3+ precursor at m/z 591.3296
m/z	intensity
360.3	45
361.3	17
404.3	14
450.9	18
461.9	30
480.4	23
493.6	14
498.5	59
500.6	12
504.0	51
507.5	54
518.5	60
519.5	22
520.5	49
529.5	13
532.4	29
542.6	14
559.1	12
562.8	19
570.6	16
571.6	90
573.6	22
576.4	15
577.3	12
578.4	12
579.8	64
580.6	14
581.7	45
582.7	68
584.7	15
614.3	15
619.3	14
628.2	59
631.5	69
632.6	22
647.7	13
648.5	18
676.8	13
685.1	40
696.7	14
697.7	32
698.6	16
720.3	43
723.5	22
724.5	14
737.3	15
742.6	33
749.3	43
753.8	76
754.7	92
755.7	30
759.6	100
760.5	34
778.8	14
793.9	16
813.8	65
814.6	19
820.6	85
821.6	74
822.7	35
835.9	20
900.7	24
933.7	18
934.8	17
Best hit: KQFGAPLASLQINQEK 0.99
Modified residues: none
Monoisotopic mass: 1770.9628 Da
Precursor mass error: +2.3 ppm
Explained intensity: 37%
Bond coverage: 9 of 15
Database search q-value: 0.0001
Precursor neutral mass: 1770.967 Da
Residues the ladder does not order: K1-A5, P6-L7, N13-Q14
Identified fragments:
360.3	45	unknown
361.3	17	unknown
404.3	14	y3 or b3
450.9	18	b9^2
461.9	30	unknown
480.4	23	y8^2
493.6	14	unknown
498.5	59	unknown
500.6	12	unknown
504.0	51	unknown
507.5	54	b10^2
518.5	60	y4
519.5	22	y4 iso1
520.5	49	unknown
529.5	13	unknown
532.4	29	b5
542.6	14	unknown
559.1	12	unknown
562.8	19	unknown
570.6	16	unknown
571.6	90	b11^2
573.6	22	unknown
576.4	15	unknown
577.3	12	unknown
578.4	12	unknown
579.8	64	unknown
580.6	14	unknown
581.7	45	unknown
582.7	68	unknown
584.7	15	unknown
614.3	15	unknown
619.3	14	unknown
628.2	59	b12^2
631.5	69	y5
632.6	22	y5 iso1
647.7	13	unknown
648.5	18	unknown
676.8	13	unknown
685.1	40	y13^2 or b13^2
696.7	14	unknown
697.7	32	unknown
698.6	16	unknown
720.3	43	unknown
723.5	22	unknown
724.5	14	unknown
737.3	15	unknown
742.6	33	b7
749.3	43	b14^2
753.8	76	unknown
754.7	92	unknown
755.7	30	unknown
759.6	100	y6
760.5	34	y6 iso1
778.8	14	unknown
793.9	16	unknown
813.8	65	b15^2
814.6	19	unknown
820.6	85	unknown
821.6	74	unknown
822.7	35	unknown
835.9	20	unknown
900.7	24	b9
933.7	18	unknown
934.8	17	unknown

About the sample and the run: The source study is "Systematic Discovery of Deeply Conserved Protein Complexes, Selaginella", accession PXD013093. The material is from Selaginella moellendorffii. Sample conditions: run type: fraction series; material: green tissue; extract: native protein extract, size exclusion chromatography; fraction: SEC fraction 26. For digestion, trypsin was used. Measurements were performed with Orbitrap Fusion Lumos as the instrument. MS2 resolution: low (0.5 m/z tolerance).